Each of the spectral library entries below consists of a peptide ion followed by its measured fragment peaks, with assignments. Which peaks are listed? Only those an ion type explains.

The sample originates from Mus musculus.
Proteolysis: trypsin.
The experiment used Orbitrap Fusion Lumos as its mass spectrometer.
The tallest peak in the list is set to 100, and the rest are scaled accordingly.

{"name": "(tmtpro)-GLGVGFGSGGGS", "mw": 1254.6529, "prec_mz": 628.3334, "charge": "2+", "Mz": [115.050,120.081,145.061,163.071,172.072,177.102,202.082,205.097,259.104,262.118,277.114,305.214,346.136,362.236,403.157,447.325,475.320,532.341,603.415,631.409,688.431,807.504,835.498,892.520], "intensity": [3,57,21,11,5,10,28,8,22,3,4,20,4,20,4,9,25,67,23,41,100,12,12,8], "annotation": ["int. GG","Imm-F","y2-H2O","y2","int. GGG","int. GF-CO","y3-H2O","int. GF","y4-H2O","int. GFG","y4","whole tag","y5-H2O","b1","y6-H2O","a2","b2","b3","a4","b4","b5","a6","b6","b7"]}
Match confidence: 99%

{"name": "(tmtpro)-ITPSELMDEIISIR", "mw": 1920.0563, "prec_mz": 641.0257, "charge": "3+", "Mz": [175.119,305.214,375.235,376.117,390.304,418.299,488.319,501.336,519.346,601.404,685.420,703.431,730.446,804.479,814.463,832.473,845.472,945.557,976.512,1089.596], "intensity": [23,100,24,8,12,46,31,14,76,26,18,17,36,11,21,95,66,21,49,12], "annotation": ["y1","whole tag","y3","int. MDE","a1","b1","y4","b2-H2O","b2","y5","b4-H2O","b4","y6","a5","b5-H2O","b5","y7","b6","y8","y9"]}
Match confidence: 99%